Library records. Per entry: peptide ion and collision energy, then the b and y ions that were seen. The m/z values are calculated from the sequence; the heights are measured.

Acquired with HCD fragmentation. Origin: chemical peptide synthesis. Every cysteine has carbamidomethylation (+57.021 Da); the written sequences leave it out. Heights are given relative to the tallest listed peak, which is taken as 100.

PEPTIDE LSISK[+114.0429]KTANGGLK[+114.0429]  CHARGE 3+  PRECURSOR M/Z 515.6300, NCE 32
201.123 (93.0) = b2
216.134 (7.0) = y3^2
261.156 (100.0) = y1
374.240 (35.0) = y2
386.240 (4.0) = b6^2
401.239 (7.0) = b4
431.261 (23.0) = y3
472.282 (10.0) = b8^2
488.283 (20.0) = y4
572.825 (9.0) = y9^2
586.325 (11.0) = b11^2
602.326 (8.0) = y5
616.341 (67.0) = y10^2
642.867 (10.0) = b12^2
643.377 (12.0) = b5
672.883 (16.0) = y11^2
673.363 (15.0) = y6
716.399 (95.0) = y12^2
774.410 (7.0) = y7
902.505 (11.0) = y8
943.557 (6.0) = b8
1144.643 (3.0) = y9
1171.643 (15.0) = b11
1284.727 (3.0) = b12

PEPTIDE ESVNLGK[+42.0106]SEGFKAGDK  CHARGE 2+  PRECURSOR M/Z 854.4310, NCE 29
217.082 (8.0) = b2
319.161 (10.0) = y3
390.198 (12.0) = y4
430.193 (6.0) = b4
518.293 (13.0) = y5
543.277 (9.0) = b5
583.296 (11.0) = y11^2
639.838 (20.0) = y12^2
696.859 (33.0) = y13^2
722.383 (22.0) = y7
746.394 (19.0) = y14^2
851.426 (11.0) = y8
938.458 (51.0) = y9
1108.563 (8.0) = y10
1165.585 (100.0) = y11
1278.669 (20.0) = y12

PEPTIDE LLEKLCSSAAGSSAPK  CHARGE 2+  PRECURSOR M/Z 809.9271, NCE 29
147.113 (11.9) = y1
227.175 (33.3) = b2
244.166 (76.2) = y2
315.203 (11.9) = y3
356.218 (21.4) = b3
402.235 (7.1) = y4
484.313 (16.7) = b4
489.267 (7.1) = y5
546.288 (14.3) = y6
597.397 (38.1) = b5
617.325 (14.3) = y7
632.322 (57.1) = y13^2
688.362 (11.9) = y8
696.843 (57.1) = y14^2
753.385 (23.8) = y15^2
757.428 (14.3) = b6
775.394 (23.8) = y9
844.460 (9.5) = b7
862.427 (42.8) = y10
1002.529 (7.1) = b9
1022.457 (100.0) = y11
1073.566 (4.8) = b10
1135.541 (78.6) = y12
1263.636 (19.0) = y13
1375.689 (21.4) = b14
1392.679 (19.0) = y14

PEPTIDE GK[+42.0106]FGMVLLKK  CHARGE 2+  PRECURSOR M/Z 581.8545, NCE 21
147.113 (11.0) = y1
228.134 (62.0) = b2
275.208 (11.0) = y2
375.203 (18.0) = b3
388.292 (3.0) = y3
468.291 (12.0) = y8^2
501.376 (6.0) = y4
553.344 (6.0) = y9^2
563.265 (2.0) = b5
600.444 (5.0) = y5
662.333 (6.0) = b6
731.485 (2.0) = y6
775.417 (7.0) = b7
788.506 (43.0) = y7
888.501 (13.0) = b8
935.575 (100.0) = y8
1016.596 (5.0) = b9

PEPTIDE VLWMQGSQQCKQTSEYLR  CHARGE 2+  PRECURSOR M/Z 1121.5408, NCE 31
175.119 (47.1) = y1
213.160 (23.5) = b2
288.203 (17.7) = y2
399.239 (100.0) = b3
451.266 (35.3) = y3
530.280 (17.7) = b4
580.309 (17.7) = y4
658.338 (11.8) = b5
667.341 (35.3) = y5
768.389 (64.7) = y6
792.875 (23.5) = y13^2
856.905 (23.5) = y14^2
896.447 (52.9) = y7
922.425 (58.8) = y15^2
1015.465 (82.4) = y16^2
1024.542 (29.4) = y8
1058.509 (11.8) = b9
1072.007 (11.8) = y17^2
1184.573 (35.3) = y9
1312.631 (29.4) = y10
1440.690 (11.8) = y11
1527.722 (11.8) = y12
1584.744 (29.4) = y13
1712.802 (11.8) = y14

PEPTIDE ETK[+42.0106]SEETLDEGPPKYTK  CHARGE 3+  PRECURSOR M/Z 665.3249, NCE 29
147.113 (17.0) = y1
231.098 (9.0) = b2
248.160 (14.0) = y2
367.216 (12.0) = y6^2
395.727 (20.0) = y7^2
401.203 (4.0) = b3
411.224 (10.0) = y3
460.248 (10.0) = y8^2
517.761 (15.0) = y9^2
574.303 (10.0) = y10^2
617.278 (2.0) = b5
624.827 (28.0) = y11^2
636.372 (15.0) = y5
689.348 (28.0) = y12^2
733.424 (38.0) = y6
753.870 (26.0) = y13^2
790.446 (43.0) = y7
797.386 (100.0) = y14^2
882.439 (22.0) = y15^2
919.488 (27.0) = y8
1034.515 (48.0) = y9
1147.599 (14.0) = y10
1248.647 (9.0) = y11

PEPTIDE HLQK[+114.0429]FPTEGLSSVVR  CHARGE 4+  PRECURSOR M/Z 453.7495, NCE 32
175.119 (41.0) = y1
230.648 (3.0) = y4^2
251.150 (35.0) = b2
274.164 (6.0) = y5^2
274.187 (61.0) = y2
311.177 (6.0) = b4^2
373.256 (55.0) = y3
379.209 (11.0) = b3
384.711 (10.0) = b5^2
433.238 (5.0) = b6^2
460.288 (81.0) = y4
483.761 (5.0) = b7^2
522.788 (6.0) = y10^2
547.320 (100.0) = y5
576.793 (21.0) = b9^2
621.347 (13.0) = b4
633.336 (7.0) = b10^2
717.425 (14.0) = y7
768.415 (22.0) = b5
846.468 (11.0) = y8
947.516 (7.0) = y9